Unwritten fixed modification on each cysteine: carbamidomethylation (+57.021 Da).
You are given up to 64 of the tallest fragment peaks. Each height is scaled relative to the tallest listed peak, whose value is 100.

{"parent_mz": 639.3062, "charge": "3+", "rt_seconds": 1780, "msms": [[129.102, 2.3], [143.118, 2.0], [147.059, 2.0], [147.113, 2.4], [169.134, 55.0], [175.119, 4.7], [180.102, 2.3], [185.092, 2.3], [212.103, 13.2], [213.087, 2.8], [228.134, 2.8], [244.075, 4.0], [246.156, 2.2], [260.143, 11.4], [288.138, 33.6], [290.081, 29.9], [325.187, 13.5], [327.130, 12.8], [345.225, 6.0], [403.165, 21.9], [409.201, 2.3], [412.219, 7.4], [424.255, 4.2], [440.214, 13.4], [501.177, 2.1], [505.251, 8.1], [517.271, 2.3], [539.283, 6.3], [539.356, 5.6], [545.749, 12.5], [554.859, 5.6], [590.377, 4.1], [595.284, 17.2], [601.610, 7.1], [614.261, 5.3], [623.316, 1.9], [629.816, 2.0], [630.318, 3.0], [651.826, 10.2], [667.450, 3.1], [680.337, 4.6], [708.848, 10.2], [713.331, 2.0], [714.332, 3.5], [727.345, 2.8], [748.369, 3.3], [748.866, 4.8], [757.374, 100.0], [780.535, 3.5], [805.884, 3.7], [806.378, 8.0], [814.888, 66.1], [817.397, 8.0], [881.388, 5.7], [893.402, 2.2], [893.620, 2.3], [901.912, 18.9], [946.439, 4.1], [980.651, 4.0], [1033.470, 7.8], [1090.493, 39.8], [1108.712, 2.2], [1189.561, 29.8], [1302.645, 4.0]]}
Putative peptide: [Carbamyl]-IMDPNIVGSEHYDVARG
Posterior probability: 0.99
Runners-up: n/a
Modifications: carbamylation on the N-terminus; Elemental formula: C81H126N24O28S; Precursor mass error: +3.8 ppm; Share of listed intensity explained: 71%; Cleavages seen: 11 of 16; Source protein: ATP synthase F(1) complex subunit beta, mitochondrial (ATP5F1B, P06576); Protein positions: 407-423; Precursor neutral mass: 1914.897 Da; Residues whose order the peaks leave open: I1-M2, D13-G17
Explained peaks: a1 (129.102); internal DP-CO (185.092); internal PN (212.103); internal DP (213.087); internal NI (228.134); a2 (260.143); b2 (288.138); internal PNI (325.187); internal DPN (327.130); b3 (403.165); y7²⁺ (409.201); internal PNIV (424.255); internal DPNI (440.214); y14³⁺ (505.251); y5 (517.271); y10²⁺ (545.749); y11²⁺ (595.284); b5 (614.261); y12²⁺ (651.826); y6 (680.337); y13²⁺ (708.848); b6 (727.345); y14-H2O²⁺ (748.369); y14-NH3²⁺ (748.866); y14²⁺ (757.374); y15-H2O²⁺ (805.884); y15-NH3²⁺ (806.378); y15²⁺ (814.888); y7 (817.397); y8 (946.439); y9 (1033.470); y10 (1090.493); y11 (1189.561); y12 (1302.645)

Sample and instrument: Sample organism: Homo sapiens. Conditions of this sample: clinical group: histologically normal; time: adult; material: heart; extract: SDS-PAGE gel protein fractionation; method: gel fractionation, LTQ Orbitrap Velos; fraction: 09. Fragmentation mode: HCD.